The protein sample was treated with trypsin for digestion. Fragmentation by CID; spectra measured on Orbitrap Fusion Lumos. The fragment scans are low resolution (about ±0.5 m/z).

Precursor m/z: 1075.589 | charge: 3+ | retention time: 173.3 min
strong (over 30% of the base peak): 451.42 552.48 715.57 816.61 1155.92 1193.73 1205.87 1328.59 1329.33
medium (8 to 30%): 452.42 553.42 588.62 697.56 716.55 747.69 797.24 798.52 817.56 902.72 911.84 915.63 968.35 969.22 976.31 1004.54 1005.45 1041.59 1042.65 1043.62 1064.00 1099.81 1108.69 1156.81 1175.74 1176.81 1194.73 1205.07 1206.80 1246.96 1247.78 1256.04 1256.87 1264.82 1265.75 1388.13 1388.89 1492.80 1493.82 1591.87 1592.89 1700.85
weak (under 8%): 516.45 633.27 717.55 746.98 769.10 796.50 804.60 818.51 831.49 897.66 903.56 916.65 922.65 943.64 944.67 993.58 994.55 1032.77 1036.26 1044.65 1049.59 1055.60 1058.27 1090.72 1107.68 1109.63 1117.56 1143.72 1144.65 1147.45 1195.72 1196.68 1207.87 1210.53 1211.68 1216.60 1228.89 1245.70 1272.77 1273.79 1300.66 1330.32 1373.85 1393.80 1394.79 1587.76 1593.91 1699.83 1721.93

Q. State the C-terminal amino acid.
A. K, lysine.

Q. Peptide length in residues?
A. 23 amino acid residues.

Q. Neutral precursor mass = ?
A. It comes to 3223.745 Da, via (m/z − 1.00728) × 3.

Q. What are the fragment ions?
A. [(451.42, "y1"), (452.42, "y1 isotope"), (552.48, "y2"), (553.42, "y2 isotope"), (697.56, "y3-H2O or b10 2+"), (715.57, "y3"), (716.55, "y3 isotope"), (746.98, "b11 2+"), (796.50, "b12 2+"), (798.52, "y4-H2O"), (816.61, "y4"), (897.66, "y5-H2O"), (902.72, "b14-H2O 2+"), (911.84, "b14 2+"), (915.63, "y5"), (968.35, "b15-H2O 2+"), (993.58, "b6"), (994.55, "b6 isotope"), (1032.77, "b16-H2O 2+"), (1041.59, "b16 2+"), (1107.68, "y17-H2O 2+"), (1143.72, "y7"), (1144.65, "y7 isotope"), (1155.92, "b18 2+"), (1175.74, "b8-H2O"), (1176.81, "b8-H2O isotope"), (1193.73, "b8"), (1194.73, "b8 isotope"), (1246.96, "b20-H2O 2+ or b9-H2O"), (1256.04, "b20 2+"), (1264.82, "b9"), (1265.75, "b9 isotope"), (1272.77, "y8"), (1328.59, "b21-H2O 2+"), (1388.13, "b22 2+"), (1393.80, "b10"), (1394.79, "b10 isotope")]

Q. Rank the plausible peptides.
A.
1. [+304.2071]-GILEYLTVAEVVETMEDLVTYTK[+304.2071], very high

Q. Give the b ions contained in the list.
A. b6, b8, b9, b10, b11, b12, b14, b16, b18, b20 and b22.

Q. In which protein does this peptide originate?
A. Vinculin (VCL, P18206), residues 140 to 162.

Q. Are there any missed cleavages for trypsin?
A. Zero missed sites.

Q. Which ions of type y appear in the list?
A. y1, y2, y3, y4, y5, y7 and y8.